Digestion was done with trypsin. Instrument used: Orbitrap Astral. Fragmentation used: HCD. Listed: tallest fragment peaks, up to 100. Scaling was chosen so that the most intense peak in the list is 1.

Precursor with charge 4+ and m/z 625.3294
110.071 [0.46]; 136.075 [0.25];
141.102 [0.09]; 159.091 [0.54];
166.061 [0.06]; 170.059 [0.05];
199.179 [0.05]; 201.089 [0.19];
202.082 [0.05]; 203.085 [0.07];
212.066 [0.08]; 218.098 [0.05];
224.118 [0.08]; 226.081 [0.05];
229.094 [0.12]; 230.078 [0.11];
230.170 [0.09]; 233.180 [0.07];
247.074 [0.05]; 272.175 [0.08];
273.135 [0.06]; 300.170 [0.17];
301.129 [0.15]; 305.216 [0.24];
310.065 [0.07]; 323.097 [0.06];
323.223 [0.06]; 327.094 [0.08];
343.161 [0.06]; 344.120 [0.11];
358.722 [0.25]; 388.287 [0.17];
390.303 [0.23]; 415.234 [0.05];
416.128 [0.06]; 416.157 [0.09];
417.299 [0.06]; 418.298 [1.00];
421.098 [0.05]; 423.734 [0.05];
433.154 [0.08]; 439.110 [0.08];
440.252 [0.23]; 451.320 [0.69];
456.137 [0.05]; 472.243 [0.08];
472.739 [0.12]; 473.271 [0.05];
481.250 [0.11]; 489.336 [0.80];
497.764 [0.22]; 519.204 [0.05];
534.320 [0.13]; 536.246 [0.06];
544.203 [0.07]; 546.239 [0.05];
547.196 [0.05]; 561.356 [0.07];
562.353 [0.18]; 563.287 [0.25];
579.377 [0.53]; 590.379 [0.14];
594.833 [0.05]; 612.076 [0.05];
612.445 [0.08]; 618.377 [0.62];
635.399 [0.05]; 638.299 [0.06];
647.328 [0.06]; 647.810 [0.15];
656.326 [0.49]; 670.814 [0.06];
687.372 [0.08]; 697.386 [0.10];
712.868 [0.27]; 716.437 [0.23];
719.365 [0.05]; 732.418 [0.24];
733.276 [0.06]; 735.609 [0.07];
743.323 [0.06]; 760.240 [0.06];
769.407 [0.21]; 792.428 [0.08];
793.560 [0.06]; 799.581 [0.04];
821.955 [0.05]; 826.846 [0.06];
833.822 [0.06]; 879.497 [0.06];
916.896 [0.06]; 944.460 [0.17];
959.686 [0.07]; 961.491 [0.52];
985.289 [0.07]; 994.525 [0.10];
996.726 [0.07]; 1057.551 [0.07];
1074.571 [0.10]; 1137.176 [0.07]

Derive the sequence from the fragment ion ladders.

Charge 4+ and m/z 625.3294 put the neutral mass of the precursor at 2497.288 Da.

y ladder, starting at 19.018 for water plus a proton, read from the C-terminus:
y1 451.320: +432.302 = K(+304.21)
y2 579.377: +128.057 = Q
y3 716.437: +137.060 = H
y4 879.497: +163.060 = Y
y5 994.525: +115.028 = D
Last y -> MH+ (whole peptide): 1503.77 = unidentified residues

From the N-terminus, the b series, with one proton (1.007) as its origin:
b1 418.298: +417.291 = L/I with the terminal +304.21
b2 489.336: +71.038 = A
b3 618.377: +129.041 = E
b4 732.418: +114.041 = N
b6 961.491: +229.073 = a gap (could be D + N, in either order)
b7 1074.571: +113.080 = L/I

b 1074.571 plus y 994.525 differs from the neutral mass plus two protons by 430.21 = unidentified residues

Putting the steps together: (tmtpro)-LAEN<229.073>L<430.21>DYHQK(tmtpro). This is not a full sequence. Read L as L or I.

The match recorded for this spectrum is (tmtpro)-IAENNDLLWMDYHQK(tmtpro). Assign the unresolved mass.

The gap of 229.073 is ND, calculated 229.070.
The gap of 430.21 is LWM, calculated 430.204.
Peptide mass: 2497.292 Da (calculated).

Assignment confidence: confident, 99%
Ion assignments:
ion	m/z
immonium H	110.071
immonium Y	136.075
immonium W	159.091
internal ND-CO	202.082
internal NN	229.094
internal ND	230.078
internal MD	247.074
internal LW-CO	272.175
internal YH-CO	273.135
internal LW	300.170
internal YH	301.129
cleaved tag	305.216
internal NDL	343.161
internal NND	344.120
y3^2	358.722
a1	390.303
internal DYH	416.157
b1	418.298
internal WMD	433.154
y4^2	440.252
y1	451.320
b2	489.336
y5^2	497.764
internal LWMD	546.239
internal MDYH	547.196
y2-NH3	562.353
y6^2	563.287
y2	579.377
a3	590.379
b3	618.377
y7-NH3^2	647.810
y7^2	656.326
y8^2	712.868
y3	716.437
b4	732.418
y9^2	769.407
y4	879.497
b6-NH3	944.460
b6	961.491
y5	994.525
b7-NH3	1057.551
b7	1074.571